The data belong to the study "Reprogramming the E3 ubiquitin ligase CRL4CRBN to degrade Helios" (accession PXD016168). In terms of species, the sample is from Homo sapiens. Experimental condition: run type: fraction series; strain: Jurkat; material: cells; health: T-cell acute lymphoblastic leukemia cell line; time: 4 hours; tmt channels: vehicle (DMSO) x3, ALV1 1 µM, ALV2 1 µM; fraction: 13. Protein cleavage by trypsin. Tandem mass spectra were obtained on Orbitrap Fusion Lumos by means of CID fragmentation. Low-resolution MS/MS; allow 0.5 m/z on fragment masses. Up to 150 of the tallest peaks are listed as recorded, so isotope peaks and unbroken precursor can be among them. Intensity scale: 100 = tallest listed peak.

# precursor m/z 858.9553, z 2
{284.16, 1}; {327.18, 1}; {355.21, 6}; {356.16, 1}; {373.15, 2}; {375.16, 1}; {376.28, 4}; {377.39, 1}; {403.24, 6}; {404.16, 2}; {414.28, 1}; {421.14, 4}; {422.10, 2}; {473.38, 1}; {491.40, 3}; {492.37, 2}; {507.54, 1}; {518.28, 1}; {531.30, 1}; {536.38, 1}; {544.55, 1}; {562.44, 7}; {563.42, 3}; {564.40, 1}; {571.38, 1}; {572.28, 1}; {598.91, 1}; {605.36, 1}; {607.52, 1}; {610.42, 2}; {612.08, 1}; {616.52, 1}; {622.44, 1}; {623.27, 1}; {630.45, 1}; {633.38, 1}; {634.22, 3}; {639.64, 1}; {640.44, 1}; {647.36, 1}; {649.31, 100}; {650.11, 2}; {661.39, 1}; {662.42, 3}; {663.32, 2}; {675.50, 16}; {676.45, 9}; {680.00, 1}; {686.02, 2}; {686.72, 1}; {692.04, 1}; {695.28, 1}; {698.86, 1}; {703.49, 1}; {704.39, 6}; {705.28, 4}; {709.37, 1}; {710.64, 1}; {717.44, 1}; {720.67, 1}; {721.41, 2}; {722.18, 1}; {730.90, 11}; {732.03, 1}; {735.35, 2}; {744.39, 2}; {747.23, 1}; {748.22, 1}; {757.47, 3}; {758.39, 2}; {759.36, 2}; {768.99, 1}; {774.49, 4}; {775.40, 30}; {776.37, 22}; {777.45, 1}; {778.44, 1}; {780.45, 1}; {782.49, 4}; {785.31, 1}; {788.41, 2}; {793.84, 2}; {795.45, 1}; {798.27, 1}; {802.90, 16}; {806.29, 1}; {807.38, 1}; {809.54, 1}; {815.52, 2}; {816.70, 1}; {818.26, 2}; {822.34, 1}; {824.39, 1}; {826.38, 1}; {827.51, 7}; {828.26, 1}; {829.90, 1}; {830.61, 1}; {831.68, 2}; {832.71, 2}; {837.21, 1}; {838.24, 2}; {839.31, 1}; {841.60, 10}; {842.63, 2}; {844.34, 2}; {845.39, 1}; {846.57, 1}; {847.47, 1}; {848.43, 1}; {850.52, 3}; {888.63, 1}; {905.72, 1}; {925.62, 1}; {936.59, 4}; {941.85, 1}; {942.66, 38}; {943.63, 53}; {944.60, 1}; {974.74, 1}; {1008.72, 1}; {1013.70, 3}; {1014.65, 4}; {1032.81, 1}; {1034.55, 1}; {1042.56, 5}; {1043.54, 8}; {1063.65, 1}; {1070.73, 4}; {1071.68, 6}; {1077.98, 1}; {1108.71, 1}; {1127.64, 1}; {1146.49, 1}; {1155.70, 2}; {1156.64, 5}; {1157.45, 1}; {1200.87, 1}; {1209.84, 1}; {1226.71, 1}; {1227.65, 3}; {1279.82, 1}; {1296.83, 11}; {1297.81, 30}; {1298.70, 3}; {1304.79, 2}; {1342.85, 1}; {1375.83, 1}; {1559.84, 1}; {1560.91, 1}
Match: [+42.0106]-AGSYPEGAPAVLADK[+229.1629]
Match confidence: 0.99
Other contenders: n/a
Theoretical neutral mass: 1715.8933 Da
Precursor mass error: +1.6 ppm
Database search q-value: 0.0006
Taxon: Homo sapiens
Measured neutral mass: 1715.896 Da
Explained peaks: 376.28 is y1, 377.39 is y1 iso1, 403.24 is b4-H2O, 404.16 is b4-H2O iso1, 421.14 is b4, 422.10 is b4 iso1, 491.40 is y2, 562.44 is y3, 563.42 is y3 iso1, 649.31 is y11²⁺, 675.50 is y4, 676.45 is y4 iso1, 704.39 is b7, 730.90 is y12²⁺, 774.49 is y5, 775.40 is b8, 802.90 is y14²⁺, 827.51 is y6-H2O, 942.66 is y7, 943.63 is b10, 944.60 is b10 iso1, 1013.70 is y8, 1014.65 is a11, 1042.56 is b11, 1070.73 is y9, 1296.83 is y11